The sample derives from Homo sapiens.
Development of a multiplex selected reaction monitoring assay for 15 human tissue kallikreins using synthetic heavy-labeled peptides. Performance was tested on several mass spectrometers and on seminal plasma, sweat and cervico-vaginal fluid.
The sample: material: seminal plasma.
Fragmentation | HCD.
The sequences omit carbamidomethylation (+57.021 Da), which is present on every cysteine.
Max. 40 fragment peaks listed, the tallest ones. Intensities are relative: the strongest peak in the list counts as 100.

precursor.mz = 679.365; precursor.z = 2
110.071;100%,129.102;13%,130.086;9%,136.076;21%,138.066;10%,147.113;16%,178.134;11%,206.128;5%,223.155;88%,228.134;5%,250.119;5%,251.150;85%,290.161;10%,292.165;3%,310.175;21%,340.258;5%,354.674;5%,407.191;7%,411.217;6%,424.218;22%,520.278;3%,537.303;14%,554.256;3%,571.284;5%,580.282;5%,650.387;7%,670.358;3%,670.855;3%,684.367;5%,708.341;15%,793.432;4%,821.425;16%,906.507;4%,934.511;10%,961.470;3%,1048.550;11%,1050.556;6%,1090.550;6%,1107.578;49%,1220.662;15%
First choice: HLGGSQQLLNYK
Posterior probability: 99%
Modifications: none
Formula: C60H96N18O18
Calculated monoisotopic mass: 1356.7150 Da
From protein: Semenogelin-2 (SEMG2, Q02383)
Position in protein: 99-110
Measured neutral mass: 1356.715 Da
Order not shown by the fragments: G4-S5
Fragment assignments: 110.07: imm. H, 129.10: y1-H2O, 130.09: y1-NH3, 136.08: imm. Y, 147.11: y1, 223.16: a2, 228.13: internal-LN, 251.15: b2, 290.16: b3-H2O, 292.17: y2-H2O, 310.18: y2, 354.67: b7++, 407.19: y3-NH3, 411.22: b8++, 424.22: y3, 520.28: y4-NH3, 537.30: y4, 580.28: b6, 650.39: y5, 670.36: parent-H2O++, 670.86: parent-NH3++, 708.34: b7, 793.43: a8, 821.43: b8, 906.51: y7, 934.51: b9, 1048.55: b10, 1050.56: y9, 1090.55: y10-NH3, 1107.58: y10, 1220.66: y11